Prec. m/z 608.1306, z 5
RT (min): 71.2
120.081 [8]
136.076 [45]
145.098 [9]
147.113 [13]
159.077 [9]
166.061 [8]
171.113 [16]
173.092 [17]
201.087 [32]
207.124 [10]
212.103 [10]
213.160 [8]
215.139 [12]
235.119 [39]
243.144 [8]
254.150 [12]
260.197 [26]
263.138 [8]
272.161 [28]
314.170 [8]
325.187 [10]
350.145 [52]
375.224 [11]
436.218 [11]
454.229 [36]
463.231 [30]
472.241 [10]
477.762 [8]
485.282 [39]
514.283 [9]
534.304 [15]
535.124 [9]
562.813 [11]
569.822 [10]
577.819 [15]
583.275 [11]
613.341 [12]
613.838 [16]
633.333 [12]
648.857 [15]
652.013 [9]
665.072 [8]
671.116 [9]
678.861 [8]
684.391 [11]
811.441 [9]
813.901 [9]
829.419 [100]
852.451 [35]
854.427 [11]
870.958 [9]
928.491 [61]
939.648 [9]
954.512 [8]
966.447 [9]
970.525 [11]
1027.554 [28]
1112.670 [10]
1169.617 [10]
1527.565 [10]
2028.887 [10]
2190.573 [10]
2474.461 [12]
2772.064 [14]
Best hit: LGTAEIESALVLHPHVAEAAVVGYPHDIK - highly likely, 90%
Modifications: none | Calculated mass: 3035.6080 Da | Error: +2.8 ppm | Share of listed intensity explained: 47% | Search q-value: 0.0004 | Protein: Acetyl-coenzyme A synthetase (acsA, A0A2K8UFN0) | Residues: 527-555 | Neutral mass: 3035.617 Da
Interpreted peaks: {"829.419": "y7", "928.491": "y8", "350.145": "int. PHD", "136.076": "immonium Y", "454.229": "b5-H2O", "463.231": "int. PHDI", "272.161": "b3", "1027.554": "y9", "260.197": "y2", "171.113": "b2", "147.113": "y1", "254.150": "b3-H2O", "375.224": "y3", "854.427": "b9-H2O", "472.241": "b5", "325.187": "b4-H2O", "514.283": "y9²⁺", "314.170": "int. AEI"}

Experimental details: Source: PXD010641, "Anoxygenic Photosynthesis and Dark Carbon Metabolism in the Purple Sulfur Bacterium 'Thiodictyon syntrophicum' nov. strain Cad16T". The analysed material came from Candidatus Thiodictyon syntrophicum str. Cad16. Purple sulfur bacterium str. Cad16T cultures were incubated in dialysis bags in the Lake Cadagno chemocline for three months. Samples were taken during day (light) and night (dark) to compare the proteome by label-free quantitative proteomics. Conditions of this sample: strain: Cad16T; genome: GCA_002813775.1; material: cells from in situ dialysis bag culture; medium: autotrophic Pfennig's medium II; setting: Lake Cadagno chemocline, in situ. The sample was digested using trypsin. Setup: Q Exactive, HCD.